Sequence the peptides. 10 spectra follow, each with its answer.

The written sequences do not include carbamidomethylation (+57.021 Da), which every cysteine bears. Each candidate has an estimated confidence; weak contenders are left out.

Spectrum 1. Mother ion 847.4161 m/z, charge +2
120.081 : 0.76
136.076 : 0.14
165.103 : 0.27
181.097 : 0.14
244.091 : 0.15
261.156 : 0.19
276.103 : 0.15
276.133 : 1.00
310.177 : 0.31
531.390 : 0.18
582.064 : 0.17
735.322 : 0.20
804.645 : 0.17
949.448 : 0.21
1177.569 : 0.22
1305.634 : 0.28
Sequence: FQIQDITIEETDNK
ID confidence: high, 90%
Molecular formula: C73H116N18O28
Monoisotopic mass: 1692.8206 Da
Precursor error: -1.8 ppm
Cleavages seen: 6 of 13
Measured neutral mass: 1692.818 Da
Residues the ladder does not order: F1-Q2, D5-I6, T7-I8, E9-D12, N13-K14
Peak assignments: 120.081 = immonium F, 261.156 = y2, 276.133 = b2, 735.322 = y6, 949.448 = y8, 1177.569 = y10, 1305.634 = y11

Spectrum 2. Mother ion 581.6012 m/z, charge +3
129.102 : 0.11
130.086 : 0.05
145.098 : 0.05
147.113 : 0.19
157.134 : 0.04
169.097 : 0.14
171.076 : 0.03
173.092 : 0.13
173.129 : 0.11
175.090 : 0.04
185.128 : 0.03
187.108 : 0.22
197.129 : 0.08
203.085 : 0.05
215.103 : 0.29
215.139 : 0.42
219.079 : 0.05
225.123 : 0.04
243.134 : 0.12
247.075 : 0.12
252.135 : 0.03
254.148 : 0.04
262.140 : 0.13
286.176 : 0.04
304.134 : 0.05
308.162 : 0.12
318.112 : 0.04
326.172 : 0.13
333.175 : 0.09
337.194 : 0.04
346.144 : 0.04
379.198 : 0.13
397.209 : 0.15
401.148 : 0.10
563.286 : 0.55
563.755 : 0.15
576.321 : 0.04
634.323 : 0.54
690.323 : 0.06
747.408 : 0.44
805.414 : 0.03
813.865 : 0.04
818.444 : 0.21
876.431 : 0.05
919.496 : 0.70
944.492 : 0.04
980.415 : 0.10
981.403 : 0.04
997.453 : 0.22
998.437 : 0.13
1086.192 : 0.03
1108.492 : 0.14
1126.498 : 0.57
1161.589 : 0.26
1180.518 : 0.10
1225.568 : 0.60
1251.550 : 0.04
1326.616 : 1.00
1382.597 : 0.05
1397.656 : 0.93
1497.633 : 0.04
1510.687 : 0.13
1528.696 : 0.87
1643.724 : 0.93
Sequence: VDMATVESYREEADK
ID confidence: very high, 99%
Molecular formula: C72H115N19O29S
Monoisotopic mass: 1741.7829 Da
Precursor error: -0.6 ppm
Cleavages seen: 10 of 14
Taxon: Trichoplusia ni
Measured neutral mass: 1741.782 Da
Residues the ladder does not order: S8-E12
Peak assignments: 129.102 = y1-H2O, 130.086 = y1-NH3, 145.098 = internal-AT-CO, 147.113 = y1, 173.092 = internal-AT, 175.090 = internal-MA-CO, 187.108 = a2, 203.085 = internal-MA, 215.103 = b2, 219.079 = internal-DM-CO, 247.075 = internal-DM, 262.140 = y2, 304.134 = internal-MAT, 318.112 = internal-DMA, 333.175 = y3, 346.144 = b3, 563.755 = y9^2, 690.323 = y12-H2O^2, 997.453 = y8, 1108.492 = y9-H2O, 1126.498 = y9, 1225.568 = y10, 1326.616 = y11, 1397.656 = y12, 1510.687 = y13-H2O, 1528.696 = y13, 1643.724 = y14

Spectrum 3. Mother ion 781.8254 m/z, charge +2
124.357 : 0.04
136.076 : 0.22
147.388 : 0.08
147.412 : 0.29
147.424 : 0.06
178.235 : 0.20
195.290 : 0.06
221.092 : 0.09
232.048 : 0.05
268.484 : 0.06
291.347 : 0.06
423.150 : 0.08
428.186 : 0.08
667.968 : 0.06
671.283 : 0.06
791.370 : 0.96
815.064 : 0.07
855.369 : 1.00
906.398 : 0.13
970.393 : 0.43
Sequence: YGSDGLDPSYM[+15.9949]EGR
ID confidence: high, 90%
Molecular formula: C65H95N17O26S
Monoisotopic mass: 1561.6355 Da
Precursor error: +0.5 ppm
Cleavages seen: 5 of 13
Measured neutral mass: 1561.636 Da
Residues the ladder does not order: Y1-G2, S3-D4, G5-L6, P8-S9, Y10-R14
Peak assignments: 136.076 = immonium Y, 221.092 = b2, 423.150 = b4, 428.186 = y7^2, 671.283 = y5, 791.370 = y7-CH4SO, 855.369 = y7, 906.398 = y8-CH4SO, 970.393 = y8

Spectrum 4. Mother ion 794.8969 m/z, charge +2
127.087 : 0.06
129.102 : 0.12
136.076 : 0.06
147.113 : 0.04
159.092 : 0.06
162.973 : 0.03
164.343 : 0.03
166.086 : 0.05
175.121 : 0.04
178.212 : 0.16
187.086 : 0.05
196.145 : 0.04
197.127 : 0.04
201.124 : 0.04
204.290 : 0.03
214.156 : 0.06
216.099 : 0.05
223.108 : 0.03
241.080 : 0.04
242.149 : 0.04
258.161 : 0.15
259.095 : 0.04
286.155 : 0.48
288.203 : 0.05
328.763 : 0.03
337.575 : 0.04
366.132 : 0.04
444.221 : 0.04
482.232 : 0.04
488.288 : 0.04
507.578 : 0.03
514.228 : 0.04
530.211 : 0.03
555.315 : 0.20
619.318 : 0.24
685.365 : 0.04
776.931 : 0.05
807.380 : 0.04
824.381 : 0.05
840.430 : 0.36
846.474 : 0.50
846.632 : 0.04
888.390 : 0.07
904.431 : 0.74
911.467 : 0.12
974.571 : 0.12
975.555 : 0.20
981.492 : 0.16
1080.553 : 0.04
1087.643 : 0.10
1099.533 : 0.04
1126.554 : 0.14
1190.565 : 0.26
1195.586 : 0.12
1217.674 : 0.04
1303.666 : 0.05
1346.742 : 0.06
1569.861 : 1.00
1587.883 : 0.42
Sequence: VWISQAPGMPM[+15.9949]VEK
ID confidence: high, 90%
Molecular formula: C71H113N17O20S2
Monoisotopic mass: 1587.7789 Da
Precursor error: +0.2 ppm
Cleavages seen: 6 of 13
Measured neutral mass: 1587.779 Da
Residues the ladder does not order: V1-W2, S4-A6, G8-M9, P10-E13
Peak assignments: 129.102 = y1-H2O, 147.113 = y1, 159.092 = immonium W, 258.161 = a2, 286.155 = b2, 530.211 = internal-PGMPM[+15.9949], 555.315 = y5-CH4SO, 619.318 = y5, 685.365 = b6, 807.380 = y7, 840.430 = y8-CH4SO, 904.431 = y8, 911.467 = y9-CH4SO, 1190.565 = y11

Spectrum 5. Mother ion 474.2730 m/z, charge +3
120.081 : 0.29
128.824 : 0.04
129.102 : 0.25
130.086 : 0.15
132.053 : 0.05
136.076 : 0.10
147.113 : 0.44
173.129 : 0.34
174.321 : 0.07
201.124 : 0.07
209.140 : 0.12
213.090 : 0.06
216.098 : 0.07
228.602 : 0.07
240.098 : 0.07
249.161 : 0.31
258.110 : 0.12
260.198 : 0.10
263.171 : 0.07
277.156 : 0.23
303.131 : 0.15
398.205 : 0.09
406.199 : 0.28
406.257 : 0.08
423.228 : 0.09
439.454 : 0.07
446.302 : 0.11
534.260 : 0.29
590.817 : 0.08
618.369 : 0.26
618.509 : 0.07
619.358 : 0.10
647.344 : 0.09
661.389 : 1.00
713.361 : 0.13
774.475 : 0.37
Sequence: LYEQILSQSIVK
ID confidence: very high, 99%
Molecular formula: C65H109N15O20
Monoisotopic mass: 1419.7973 Da
Precursor error: -0.1 ppm
Cleavages seen: 7 of 11
Taxon: Trichoplusia ni
Measured neutral mass: 1419.797 Da
Residues the ladder does not order: L1-Y2, S7-Q8, S9-V11
Peak assignments: 129.102 = y1-H2O, 130.086 = y1-NH3, 136.076 = immonium Y, 147.113 = y1, 173.129 = internal-LS-CO, 201.124 = internal-LS, 216.098 = internal-SQ, 240.098 = internal-EQ-H2O, 249.161 = a2, 258.110 = internal-EQ, 277.156 = b2, 303.131 = internal-SQS, 406.199 = b3, 446.302 = y4, 534.260 = b4, 647.344 = b5, 661.389 = y6, 774.475 = y7

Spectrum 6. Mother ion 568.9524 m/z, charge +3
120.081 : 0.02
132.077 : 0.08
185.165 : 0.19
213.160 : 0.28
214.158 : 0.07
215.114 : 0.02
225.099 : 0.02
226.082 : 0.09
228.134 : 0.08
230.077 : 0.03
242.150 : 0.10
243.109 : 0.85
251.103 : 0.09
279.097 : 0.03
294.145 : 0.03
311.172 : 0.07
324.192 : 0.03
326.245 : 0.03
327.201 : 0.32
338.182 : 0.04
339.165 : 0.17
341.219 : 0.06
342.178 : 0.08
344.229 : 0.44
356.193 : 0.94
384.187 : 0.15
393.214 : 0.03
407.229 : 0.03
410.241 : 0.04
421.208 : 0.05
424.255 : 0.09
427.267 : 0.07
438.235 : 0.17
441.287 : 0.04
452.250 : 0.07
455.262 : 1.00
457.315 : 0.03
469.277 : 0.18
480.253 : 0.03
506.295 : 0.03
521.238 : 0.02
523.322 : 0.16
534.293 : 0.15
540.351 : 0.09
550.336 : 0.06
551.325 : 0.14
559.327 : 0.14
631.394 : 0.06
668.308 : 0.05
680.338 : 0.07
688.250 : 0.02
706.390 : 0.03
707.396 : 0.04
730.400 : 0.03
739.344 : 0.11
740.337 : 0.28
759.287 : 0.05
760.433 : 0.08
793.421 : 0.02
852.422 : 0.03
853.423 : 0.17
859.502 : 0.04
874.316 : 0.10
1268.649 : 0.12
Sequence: RFYASDLIAFDQMK
ID confidence: high, 90%
Molecular formula: C78H117N19O22S
Monoisotopic mass: 1703.8341 Da
Precursor error: +0.7 ppm
Cleavages seen: 5 of 13
Taxon: Trichoplusia ni
Measured neutral mass: 1703.835 Da
Residues the ladder does not order: R1-D6, D11-K14
Peak assignments: 120.081 = immonium F, 521.238 = y4, 668.308 = y5, 739.344 = y6, 740.337 = b6, 852.422 = y7, 853.423 = b7

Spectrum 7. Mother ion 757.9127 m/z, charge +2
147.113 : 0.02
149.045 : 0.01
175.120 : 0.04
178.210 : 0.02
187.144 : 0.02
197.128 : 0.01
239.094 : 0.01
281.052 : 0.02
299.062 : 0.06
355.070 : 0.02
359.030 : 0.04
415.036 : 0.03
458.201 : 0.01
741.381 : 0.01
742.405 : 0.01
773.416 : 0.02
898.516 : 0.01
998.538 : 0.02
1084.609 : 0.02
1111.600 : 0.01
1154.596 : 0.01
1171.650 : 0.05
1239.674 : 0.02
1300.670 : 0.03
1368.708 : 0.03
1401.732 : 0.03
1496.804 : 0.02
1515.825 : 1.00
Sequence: LTESSVRPQLQEK
ID confidence: very high, 99%
Molecular formula: C64H111N19O23
Monoisotopic mass: 1513.8100 Da
Precursor error: +0.5 ppm
Cleavages seen: 10 of 12
Taxon: Trichoplusia ni
Measured neutral mass: 1513.811 Da
Residues the ladder does not order: S5-V6, P8-Q9
Peak assignments: 147.113 = y1, 187.144 = a2, 197.128 = b2-H2O, 742.405 = y6, 773.416 = b7, 898.516 = y7, 998.538 = b9, 1084.609 = y9, 1111.600 = b10, 1154.596 = y10-NH3, 1171.650 = y10, 1239.674 = b11, 1300.670 = y11, 1368.708 = b12, 1401.732 = y12

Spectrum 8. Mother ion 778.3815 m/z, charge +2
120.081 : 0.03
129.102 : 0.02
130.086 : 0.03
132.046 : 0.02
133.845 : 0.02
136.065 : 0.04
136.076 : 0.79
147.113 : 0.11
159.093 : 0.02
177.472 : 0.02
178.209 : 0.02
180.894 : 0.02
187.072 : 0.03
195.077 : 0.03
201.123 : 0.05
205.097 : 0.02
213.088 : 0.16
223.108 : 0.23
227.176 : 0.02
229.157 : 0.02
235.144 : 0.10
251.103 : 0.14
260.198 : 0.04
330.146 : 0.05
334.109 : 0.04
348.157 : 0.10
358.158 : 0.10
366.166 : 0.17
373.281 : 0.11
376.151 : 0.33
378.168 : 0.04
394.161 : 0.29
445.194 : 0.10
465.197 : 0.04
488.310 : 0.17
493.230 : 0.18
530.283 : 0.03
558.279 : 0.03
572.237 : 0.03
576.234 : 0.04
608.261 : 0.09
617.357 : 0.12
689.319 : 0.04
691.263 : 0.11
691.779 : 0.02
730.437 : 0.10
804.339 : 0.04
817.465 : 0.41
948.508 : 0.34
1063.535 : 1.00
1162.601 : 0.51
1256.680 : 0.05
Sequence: [+42.0106]-TSYVDMSLEDIIK
ID confidence: very high, 99%
Molecular formula: C68H110N14O25S
Monoisotopic mass: 1554.7487 Da
Precursor error: -0.2 ppm
Cleavages seen: 10 of 12
Taxon: Trichoplusia ni
Measured neutral mass: 1554.748 Da
Residues the ladder does not order: T1-Y3
Peak assignments: 129.102 = y1-H2O, 130.086 = y1-NH3, 136.076 = immonium Y, 147.113 = y1, 201.123 = internal-SL, 213.088 = b2-H2O, 223.108 = internal-SY-CO, 227.176 = internal-II, 251.103 = internal-SY, 260.198 = y2, 334.109 = internal-DMS, 366.166 = a3, 373.281 = y3, 376.151 = b3-H2O, 378.168 = internal-YVD, 394.161 = b3, 445.194 = internal-SLED, 465.197 = internal-SYVD, 488.310 = y4, 493.230 = b4, 608.261 = b5, 617.357 = y5, 730.437 = y6, 817.465 = y7, 948.508 = y8, 1063.535 = y9, 1162.601 = y10

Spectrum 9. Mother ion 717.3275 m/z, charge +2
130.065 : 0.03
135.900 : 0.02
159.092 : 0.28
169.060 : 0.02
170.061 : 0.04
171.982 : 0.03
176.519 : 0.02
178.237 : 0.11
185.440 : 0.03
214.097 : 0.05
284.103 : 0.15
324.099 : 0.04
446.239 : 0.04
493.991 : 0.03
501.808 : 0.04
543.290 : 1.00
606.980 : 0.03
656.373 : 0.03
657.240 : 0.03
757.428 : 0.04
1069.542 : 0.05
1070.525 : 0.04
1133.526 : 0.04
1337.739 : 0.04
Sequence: WNGGDM[+15.9949]TLPGGGQK
ID confidence: high, 90%
Molecular formula: C60H92N18O21S
Monoisotopic mass: 1432.6405 Da
Precursor error: -0.0 ppm
Cleavages seen: 5 of 13
Taxon: Trichoplusia ni
Measured neutral mass: 1432.640 Da
Residues the ladder does not order: W1-N2, G3-M6, G10-K14
Peak assignments: 159.092 = immonium W, 284.103 = b2-NH3, 446.239 = y5, 543.290 = y6, 656.373 = y7, 757.428 = y8, 1133.526 = y12

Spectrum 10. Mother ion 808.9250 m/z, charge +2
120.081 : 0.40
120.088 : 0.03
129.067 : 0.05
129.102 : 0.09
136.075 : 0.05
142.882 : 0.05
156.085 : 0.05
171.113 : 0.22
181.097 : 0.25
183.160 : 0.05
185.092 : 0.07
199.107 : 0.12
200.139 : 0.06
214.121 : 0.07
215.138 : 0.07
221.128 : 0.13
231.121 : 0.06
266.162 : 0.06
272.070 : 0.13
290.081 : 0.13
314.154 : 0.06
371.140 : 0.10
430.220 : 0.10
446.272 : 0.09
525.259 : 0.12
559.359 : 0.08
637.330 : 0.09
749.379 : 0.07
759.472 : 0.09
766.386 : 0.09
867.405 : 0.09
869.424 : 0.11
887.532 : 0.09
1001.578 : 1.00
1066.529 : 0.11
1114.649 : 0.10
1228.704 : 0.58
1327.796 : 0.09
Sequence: ECVNINQSLLTLGR
ID confidence: very high, 99%
Molecular formula: C67H117N21O23S
Monoisotopic mass: 1615.8352 Da
Precursor error: +0.2 ppm
Cleavages seen: 8 of 13
Measured neutral mass: 1615.835 Da
Residues the ladder does not order: E1-C2, S8-L9, T11-R14
Peak assignments: 171.113 = internal-LG, 215.138 = internal-LT, 272.070 = b2-H2O, 290.081 = b2, 371.140 = b3-H2O, 446.272 = y4, 559.359 = y5, 759.472 = y7, 887.532 = y8, 1001.578 = y9, 1114.649 = y10, 1228.704 = y11

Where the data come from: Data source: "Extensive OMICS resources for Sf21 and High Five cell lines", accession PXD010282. Species in the dataset: Spodoptera frugiperda and Trichoplusia ni. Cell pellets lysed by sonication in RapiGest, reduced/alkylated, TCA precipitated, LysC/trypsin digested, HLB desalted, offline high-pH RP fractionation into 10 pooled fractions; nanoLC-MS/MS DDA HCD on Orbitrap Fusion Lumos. The digest was prepared with trypsin. Fragment m/z values are singly charged equivalents where a charge could be assigned, and as recorded otherwise.